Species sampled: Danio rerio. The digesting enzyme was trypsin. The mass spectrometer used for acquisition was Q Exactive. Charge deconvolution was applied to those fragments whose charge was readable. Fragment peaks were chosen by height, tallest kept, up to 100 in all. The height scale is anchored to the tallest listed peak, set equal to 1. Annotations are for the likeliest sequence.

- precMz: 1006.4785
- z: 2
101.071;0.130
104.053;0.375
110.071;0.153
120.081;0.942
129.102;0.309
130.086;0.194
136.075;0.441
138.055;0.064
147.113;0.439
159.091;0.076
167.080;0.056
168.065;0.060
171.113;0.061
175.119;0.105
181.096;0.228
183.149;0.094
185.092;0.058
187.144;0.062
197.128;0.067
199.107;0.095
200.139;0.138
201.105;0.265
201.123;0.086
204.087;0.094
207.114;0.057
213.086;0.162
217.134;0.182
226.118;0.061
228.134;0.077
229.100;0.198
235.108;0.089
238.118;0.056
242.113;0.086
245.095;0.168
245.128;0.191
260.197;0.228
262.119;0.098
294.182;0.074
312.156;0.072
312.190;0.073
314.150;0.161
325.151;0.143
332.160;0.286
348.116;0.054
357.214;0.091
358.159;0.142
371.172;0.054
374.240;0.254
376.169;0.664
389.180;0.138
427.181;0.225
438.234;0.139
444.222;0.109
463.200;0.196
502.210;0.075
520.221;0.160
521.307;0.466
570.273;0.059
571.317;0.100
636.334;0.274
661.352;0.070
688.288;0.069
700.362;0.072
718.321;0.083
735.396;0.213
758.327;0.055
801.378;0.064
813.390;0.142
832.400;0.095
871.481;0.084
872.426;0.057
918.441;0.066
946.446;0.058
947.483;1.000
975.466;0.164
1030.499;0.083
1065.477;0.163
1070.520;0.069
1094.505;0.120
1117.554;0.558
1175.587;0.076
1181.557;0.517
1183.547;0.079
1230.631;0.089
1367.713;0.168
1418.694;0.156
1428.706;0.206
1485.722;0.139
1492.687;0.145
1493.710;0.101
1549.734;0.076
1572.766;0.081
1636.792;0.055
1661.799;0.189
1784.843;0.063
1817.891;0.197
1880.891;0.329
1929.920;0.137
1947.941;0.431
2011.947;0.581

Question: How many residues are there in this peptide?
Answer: 18 residues in total.

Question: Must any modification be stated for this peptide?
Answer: Yes: oxidation on M10.

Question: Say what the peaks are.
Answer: {"imm M": 104.053, "imm F": 120.081, "y1-H2O": 129.102, "y1-NH3": 130.086, "y1": 147.113, "int(PT-CO)": 171.113, "int(PT-H2O)": 181.096, "int(PD-CO)": 185.092, "int(PT)": 199.107, "int(NL-CO)": 200.139, "a2": 201.105, "int(IS)": 201.123, "int(FS-CO)": 207.114, "int(PD)": 213.086, "int(PF-CO)": 217.134, "int(NL)": 228.134, "b2": 229.100, "int(FS)": 235.108, "int(SGP)": 242.113, "int(M[Oxidation]P)": 245.095, "int(PF)": 245.128, "y2": 260.197, "int(FN)": 262.119, "int(PTI-H2O)": 294.182, "int(PDV)": 312.156, "int(PTI)": 312.190, "int(PFS-H2O)": 314.150, "int(PFS)": 332.160, "y3-NH3": 357.214, "b3-H2O": 358.159, "y3": 374.240, "b3": 376.169, "int(PFSG)": 389.180, "int(PDVD)": 427.181, "b4": 463.200, "b5-H2O": 502.210, "b5": 520.221, "y4": 521.307, "y5": 636.334, "int(PDVDFN)": 688.288, "b7": 718.321, "y6": 735.396, "b8-H2O": 813.390, "b9": 918.441, "y8": 947.483, "b10": 1065.477, "y9": 1094.505, "y10-CH4SO": 1117.554, "y10": 1181.557, "y11-CH4SO": 1230.631, "y15": 1636.792, "y17": 1880.891, "precursor": 2011.947}

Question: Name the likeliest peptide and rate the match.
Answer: MPFSGPTISM[Oxidation]PDVDFNLK
Confidence: 0.99
Runners-up: n/a

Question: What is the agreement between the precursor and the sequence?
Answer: The mass error is -0.3 ppm, as the calculated m/z is 1006.4788.

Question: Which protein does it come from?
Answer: AHNAK nucleoprotein (ahnak, F1QZ50), residues 1127 to 1144.

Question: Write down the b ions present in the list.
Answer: b2, b3, b4, b5, b7, b9 and b10.

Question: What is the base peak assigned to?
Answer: At m/z 947.483: y8, corresponding to the last 8 residues (PDVDFNLK), charge 1+.